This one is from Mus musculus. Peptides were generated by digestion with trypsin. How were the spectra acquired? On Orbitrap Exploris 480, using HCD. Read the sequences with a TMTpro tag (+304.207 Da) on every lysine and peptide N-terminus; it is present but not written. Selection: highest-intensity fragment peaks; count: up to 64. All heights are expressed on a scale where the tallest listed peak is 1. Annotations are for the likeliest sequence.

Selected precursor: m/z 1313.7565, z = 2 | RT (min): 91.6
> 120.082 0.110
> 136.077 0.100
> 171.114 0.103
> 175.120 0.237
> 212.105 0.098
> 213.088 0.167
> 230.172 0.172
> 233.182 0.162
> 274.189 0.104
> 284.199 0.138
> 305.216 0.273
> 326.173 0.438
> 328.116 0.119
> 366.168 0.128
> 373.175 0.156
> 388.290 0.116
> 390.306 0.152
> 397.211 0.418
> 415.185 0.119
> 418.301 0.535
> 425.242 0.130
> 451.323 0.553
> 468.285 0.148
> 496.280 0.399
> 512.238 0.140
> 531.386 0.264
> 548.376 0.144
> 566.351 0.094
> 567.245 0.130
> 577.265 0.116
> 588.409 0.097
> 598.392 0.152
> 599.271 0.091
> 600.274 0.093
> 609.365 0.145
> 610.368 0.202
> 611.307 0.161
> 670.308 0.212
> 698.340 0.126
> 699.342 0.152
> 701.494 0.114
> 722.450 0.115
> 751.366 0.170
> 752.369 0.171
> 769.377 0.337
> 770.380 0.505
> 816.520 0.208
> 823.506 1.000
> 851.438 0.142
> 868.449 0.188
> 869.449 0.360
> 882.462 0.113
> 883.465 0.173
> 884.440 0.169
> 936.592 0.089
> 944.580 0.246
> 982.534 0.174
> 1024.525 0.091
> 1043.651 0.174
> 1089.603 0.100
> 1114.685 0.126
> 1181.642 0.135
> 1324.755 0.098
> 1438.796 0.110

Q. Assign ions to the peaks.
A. 120.082 (F immonium) | 284.199 (internal IGL) | 305.216 (cleaved tag) | 390.306 (a1+) | 418.301 (b1+) | 451.323 (y1+) | 531.386 (b2+) | 588.409 (b3+) | 598.392 (y2+) | 701.494 (b4+) | 816.520 (b5+) | 823.506 (y5+) | 936.592 (y6+) | 944.580 (b6+) | 1043.651 (b7+) | 1114.685 (b8+) | 1324.755 (y10+)

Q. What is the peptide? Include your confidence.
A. IIGLDQVAGMSETALPGAFK (confidence 99%)

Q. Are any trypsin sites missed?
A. Zero.

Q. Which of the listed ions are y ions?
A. y1, y2, y5, y6 and y10.